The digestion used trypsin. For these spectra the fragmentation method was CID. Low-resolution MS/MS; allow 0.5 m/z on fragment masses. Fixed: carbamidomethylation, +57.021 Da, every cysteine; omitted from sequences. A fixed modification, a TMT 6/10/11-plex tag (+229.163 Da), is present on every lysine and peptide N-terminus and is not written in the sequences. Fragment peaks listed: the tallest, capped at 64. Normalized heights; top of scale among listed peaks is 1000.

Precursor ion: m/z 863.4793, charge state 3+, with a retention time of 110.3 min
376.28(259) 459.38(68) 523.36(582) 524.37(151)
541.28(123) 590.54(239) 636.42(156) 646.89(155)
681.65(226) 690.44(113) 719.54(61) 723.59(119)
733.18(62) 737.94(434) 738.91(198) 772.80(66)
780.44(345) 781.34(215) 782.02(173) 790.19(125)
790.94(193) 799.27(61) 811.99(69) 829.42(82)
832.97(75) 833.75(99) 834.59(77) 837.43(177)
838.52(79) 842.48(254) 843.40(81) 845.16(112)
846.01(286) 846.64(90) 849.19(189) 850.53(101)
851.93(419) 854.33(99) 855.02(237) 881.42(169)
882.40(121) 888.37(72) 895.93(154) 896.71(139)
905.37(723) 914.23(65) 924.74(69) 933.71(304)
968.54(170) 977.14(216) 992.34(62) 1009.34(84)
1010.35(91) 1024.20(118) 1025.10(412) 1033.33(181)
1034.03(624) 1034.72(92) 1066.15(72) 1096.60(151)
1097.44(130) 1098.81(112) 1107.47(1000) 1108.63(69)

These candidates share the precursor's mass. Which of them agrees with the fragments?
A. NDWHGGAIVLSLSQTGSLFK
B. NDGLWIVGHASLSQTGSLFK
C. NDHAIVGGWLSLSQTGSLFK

Best fit: A

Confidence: 0.99
Annotation: 376.28 y1, 459.38 b2, 523.36 y2, 524.37 y2 iso1, 590.54 b9 2+, 636.42 y3, 646.89 b10 2+, 690.44 b11 2+, 723.59 y4, 737.94 b12-H2O 2+, 780.44 y5, 781.34 y5 iso1, 854.33 b14 2+, 881.42 y6, 882.40 y6 iso1, 905.37 b15 2+, 933.71 b16 2+, 977.14 b17 2+, 1034.03 b18 2+, 1096.60 y8, 1097.44 y8 iso1, 1107.47 b19 2+